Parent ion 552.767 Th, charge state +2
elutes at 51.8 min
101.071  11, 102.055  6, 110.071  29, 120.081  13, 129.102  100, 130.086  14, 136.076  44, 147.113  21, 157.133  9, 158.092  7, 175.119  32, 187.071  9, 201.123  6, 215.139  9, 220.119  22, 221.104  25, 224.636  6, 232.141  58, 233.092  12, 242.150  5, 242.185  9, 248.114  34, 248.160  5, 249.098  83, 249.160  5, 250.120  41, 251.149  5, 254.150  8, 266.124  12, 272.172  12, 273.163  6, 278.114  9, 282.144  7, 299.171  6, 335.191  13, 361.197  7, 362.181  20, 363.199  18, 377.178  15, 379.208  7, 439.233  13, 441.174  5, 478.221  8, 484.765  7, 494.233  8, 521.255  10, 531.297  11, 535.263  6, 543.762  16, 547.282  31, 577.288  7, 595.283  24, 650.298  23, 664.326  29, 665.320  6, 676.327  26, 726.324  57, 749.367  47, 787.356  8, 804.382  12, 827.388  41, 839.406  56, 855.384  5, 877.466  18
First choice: QHIMTFDGR
Estimated probability: 99%
Lower-ranked matches: none in contention
Explained intensity: 39%; Bond coverage: 6 of 8; Precursor neutral mass: 1103.519 Da; Order not fixed by the main ion series: Q1-H2, F6-D7
Fragment ions:
m/z 101.07: a1+
m/z 110.07: imm H
m/z 120.08: imm F
m/z 158.09: y1-NH3+
m/z 175.12: y1+
m/z 232.14: y2+
m/z 248.11: b2-H2O+
m/z 249.10: b2-NH3+
m/z 266.12: b2+
m/z 361.20: b3-H2O+
m/z 362.18: b3-NH3+
m/z 379.21: b3+
m/z 494.23: y4+
m/z 543.76: prec-H2O++
m/z 595.28: y5+
m/z 726.32: y6+
m/z 839.41: y7+
m/z 855.38: b7-H2O+

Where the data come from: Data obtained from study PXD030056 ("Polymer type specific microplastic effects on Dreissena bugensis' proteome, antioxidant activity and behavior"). Organism: Dreissena rostriformis bugensis. Sample details: material: digestive gland. The protease used was trypsin. Spectra from Q Exactive HF-X.